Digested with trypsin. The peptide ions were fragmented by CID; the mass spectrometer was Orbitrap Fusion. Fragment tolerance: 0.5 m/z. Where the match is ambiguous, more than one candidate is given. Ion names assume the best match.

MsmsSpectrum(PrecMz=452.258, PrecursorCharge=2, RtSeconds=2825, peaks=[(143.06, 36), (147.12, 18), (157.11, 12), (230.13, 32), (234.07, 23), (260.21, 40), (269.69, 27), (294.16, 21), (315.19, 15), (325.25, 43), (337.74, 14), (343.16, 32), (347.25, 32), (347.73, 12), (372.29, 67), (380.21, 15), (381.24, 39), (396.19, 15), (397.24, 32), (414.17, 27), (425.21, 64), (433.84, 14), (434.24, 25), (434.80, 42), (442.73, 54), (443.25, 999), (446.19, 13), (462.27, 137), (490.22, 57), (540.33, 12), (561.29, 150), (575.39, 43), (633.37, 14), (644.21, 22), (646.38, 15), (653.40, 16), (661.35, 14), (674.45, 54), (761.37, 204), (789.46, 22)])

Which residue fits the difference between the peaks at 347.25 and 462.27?
The separation is 115.02, consistent with aspartate (D) at residue mass 115.03.

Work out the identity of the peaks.
| m/z | ion |
|---|---|
| 147.12 | y_1 +K |
| 234.07 | y_2 +S |
| 347.25 | y_3 +L |
| 462.27 | y_4 +D |
| 575.39 | y_5 +I |
| 674.45 | y_6 +V |
| 230.13 | b_2 +QT |
| 425.21 | b_4-NH3 |
| 443.25 | parent-H2O++ |

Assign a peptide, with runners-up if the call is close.
QTVIDLSK - 95%

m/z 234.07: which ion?
The annotation at m/z 234.07 is y_2, which stands for the last 2 residues (SK), charge 1+.

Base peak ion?
The m/z 443.25 peak is parent-H2O++, meaning the whole peptide after loss of water.

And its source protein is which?
VTT domain-containing protein (AB1Y20_007011, A0AB34IZY5), residues 114 to 121.

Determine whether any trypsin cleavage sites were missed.
Missed cleavages: none.